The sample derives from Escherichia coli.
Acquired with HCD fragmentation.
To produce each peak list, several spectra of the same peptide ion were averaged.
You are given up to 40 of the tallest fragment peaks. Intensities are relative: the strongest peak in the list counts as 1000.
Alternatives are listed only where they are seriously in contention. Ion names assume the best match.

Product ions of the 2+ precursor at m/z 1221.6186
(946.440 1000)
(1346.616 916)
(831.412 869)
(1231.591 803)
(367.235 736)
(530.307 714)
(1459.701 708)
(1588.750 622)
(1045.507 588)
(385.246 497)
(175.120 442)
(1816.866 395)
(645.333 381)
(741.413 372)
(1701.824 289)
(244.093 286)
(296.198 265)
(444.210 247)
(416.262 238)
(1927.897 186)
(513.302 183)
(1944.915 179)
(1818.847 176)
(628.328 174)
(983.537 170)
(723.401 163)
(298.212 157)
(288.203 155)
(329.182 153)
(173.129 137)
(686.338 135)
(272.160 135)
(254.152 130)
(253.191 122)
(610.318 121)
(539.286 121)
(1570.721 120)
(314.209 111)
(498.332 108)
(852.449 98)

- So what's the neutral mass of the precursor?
  It comes to 2441.223 Da, via (m/z − 1.00728) × 2.

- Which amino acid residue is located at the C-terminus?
  The residue is arginine (R).

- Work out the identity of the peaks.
  175.120 y(1) +R; 288.203 y(2) +L; 416.262 y(4) +GA; 530.307 y(5) +N; 645.333 y(6) +D; 831.412 y(7) +W; 946.440 y(8) +D; 1045.507 y(9) +V; 1231.591 y(10) +W; 1346.616 y(11) +D; 1459.701 y(12) +L; 1588.750 y(13) +E; 1701.824 y(14) +L; 1816.866 y(15) +D; 1944.915 y(16) +Q; 298.212 b(3) +IAI; 385.246 b(4) +S; 498.332 b(5) +L; 741.413 b(7) +QD; 983.537 b(9) +LE; 1570.721 y(13)-H2O; 1927.897 y(16)-NH3; 367.235 b(4)-H2O; 723.401 b(7)-H2O; 244.093 int(QD); 254.152 int(AIS-H2O); 272.160 int(AIS); 296.198 int(ISL-H2O); 314.209 int(ISL); 329.182 int(SLQ); 444.210 int(SLQD)

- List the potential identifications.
  IAISLQDLELDWVDWDNGALR
ID confidence: 0.99

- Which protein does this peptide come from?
  Uncharacterized protein YgfM (ygfM, P64557), residues 45 to 65.

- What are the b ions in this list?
  b3, b4, b5, b7 and b9.

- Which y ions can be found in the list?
  y1, y2, y4, y5, y6, y7, y8, y9, y10, y11, y12, y13, y14, y15 and y16.

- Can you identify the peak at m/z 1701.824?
  The ion y(14) gives the peak at m/z 1701.824; it corresponds to the last 14 residues (LELDWVDWDNGALR), charge 1+.